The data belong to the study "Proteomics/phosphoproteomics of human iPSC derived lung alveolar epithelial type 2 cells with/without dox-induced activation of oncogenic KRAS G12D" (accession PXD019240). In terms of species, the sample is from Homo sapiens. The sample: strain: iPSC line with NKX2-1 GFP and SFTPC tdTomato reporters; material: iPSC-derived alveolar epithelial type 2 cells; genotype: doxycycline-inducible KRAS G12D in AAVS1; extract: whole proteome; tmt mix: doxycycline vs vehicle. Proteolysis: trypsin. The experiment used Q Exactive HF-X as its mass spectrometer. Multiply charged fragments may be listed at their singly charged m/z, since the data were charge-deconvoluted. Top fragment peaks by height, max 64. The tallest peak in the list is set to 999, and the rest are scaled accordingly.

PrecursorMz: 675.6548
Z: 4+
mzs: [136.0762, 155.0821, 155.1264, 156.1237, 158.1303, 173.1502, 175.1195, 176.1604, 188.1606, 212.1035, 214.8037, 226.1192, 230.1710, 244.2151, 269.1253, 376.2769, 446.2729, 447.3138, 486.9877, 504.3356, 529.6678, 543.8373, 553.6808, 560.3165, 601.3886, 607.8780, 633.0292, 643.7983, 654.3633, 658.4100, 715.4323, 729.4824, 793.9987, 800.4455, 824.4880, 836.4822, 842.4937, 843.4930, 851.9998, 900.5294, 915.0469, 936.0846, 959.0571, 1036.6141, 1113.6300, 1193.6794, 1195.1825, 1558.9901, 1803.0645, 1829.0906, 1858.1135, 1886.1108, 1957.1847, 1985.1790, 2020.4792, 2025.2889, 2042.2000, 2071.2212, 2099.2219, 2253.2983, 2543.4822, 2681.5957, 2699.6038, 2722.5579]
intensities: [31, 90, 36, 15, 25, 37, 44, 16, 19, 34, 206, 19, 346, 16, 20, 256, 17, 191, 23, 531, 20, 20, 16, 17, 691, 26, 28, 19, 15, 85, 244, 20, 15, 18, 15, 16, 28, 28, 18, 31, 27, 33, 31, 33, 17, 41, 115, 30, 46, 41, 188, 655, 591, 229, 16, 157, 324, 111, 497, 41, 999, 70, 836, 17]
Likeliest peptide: (tmt)-LLVC(cam)QVC(cam)IK(tmt)LADINGPAK(tmt)
Posterior probability: 0.90
Mods: a TMT 6/10/11-plex tag on the N-terminus, carbamidomethylation on C4, carbamidomethylation on C7, a TMT 6/10/11-plex tag on K9 and a TMT 6/10/11-plex tag on K18 | Formula: C112[13C]12H214N27[15N]3O31S2 | Intensity explained: 49% | From protein: cGMP-inhibited 3',5'-cyclic phosphodiesterase 3B (PDE3B, Q13370) | Location: 926-943 | Protein's organism: Homo sapiens | Precursor neutral mass: 2698.590 Da
Annotation: 226.1192: internal GPA; 230.1710: tag ion; 269.1253: internal NGP; 376.2769: y1; 447.3138: y2; 601.3886: y4; 715.4323: b4; 843.4930: b5; 1113.6300: y16-H2O++; 1957.1847: a13; 1985.1790: b13; 2071.2212: a14; 2099.2219: b14; 2253.2983: b16; 2699.6038: p